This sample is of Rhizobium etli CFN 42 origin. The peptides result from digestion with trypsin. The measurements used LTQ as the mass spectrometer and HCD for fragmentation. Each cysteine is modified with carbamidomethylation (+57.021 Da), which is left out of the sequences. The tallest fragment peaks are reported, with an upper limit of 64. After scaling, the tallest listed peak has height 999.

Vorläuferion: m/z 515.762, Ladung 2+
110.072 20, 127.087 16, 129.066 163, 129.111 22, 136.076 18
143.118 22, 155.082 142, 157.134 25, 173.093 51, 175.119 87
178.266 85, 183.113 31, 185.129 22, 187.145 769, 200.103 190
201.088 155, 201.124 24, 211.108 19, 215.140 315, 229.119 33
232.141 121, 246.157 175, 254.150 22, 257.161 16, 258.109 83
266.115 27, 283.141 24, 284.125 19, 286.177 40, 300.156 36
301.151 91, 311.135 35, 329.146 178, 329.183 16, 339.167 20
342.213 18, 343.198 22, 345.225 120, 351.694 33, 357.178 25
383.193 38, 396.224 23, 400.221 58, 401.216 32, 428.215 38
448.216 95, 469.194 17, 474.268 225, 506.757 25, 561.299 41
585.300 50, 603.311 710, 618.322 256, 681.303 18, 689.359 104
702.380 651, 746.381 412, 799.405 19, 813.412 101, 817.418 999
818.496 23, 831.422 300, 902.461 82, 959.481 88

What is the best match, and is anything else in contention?
AGAEVEELGR - 0.99

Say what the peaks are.
y_1 (175.119) | y_2 (232.141) | y_3 (345.225) | y_4 (474.268) | y_5 (603.311) | y_6 (702.380) | y_6 2+ (351.694) | y_7 (831.422) | y_8 (902.461) | y_9 (959.481) | b_2 (129.066) | b_3 (200.103) | b_4 (329.146) | b_5 (428.215) | y_5-H2O (585.300) | y_7-H2O (813.412) | b_4-H2O (311.135) | a_4 (301.151) | a_5 (400.221) | parent-H2O 2+ (506.757) | internal-AE-CO (173.093) | internal-AE (201.088) | internal-EV-CO (201.124) | internal-EV-H2O (211.108) | internal-EV (229.119) | internal-GAE (258.109) | internal-AEV (300.156) | internal-GAEV (357.178)
Probable second peptide in the scan: TLAGAGISDAR, charge 2, m/z 516.28; its peaks: b_2 (215.140) | y_2 (246.157) | b_3 (286.177) | b_4 (343.198) | y_4 (448.216) | y_5 (561.299) | y_6 (618.322) | y_7 (689.359) | y_8 (746.381) | y_9 (817.418)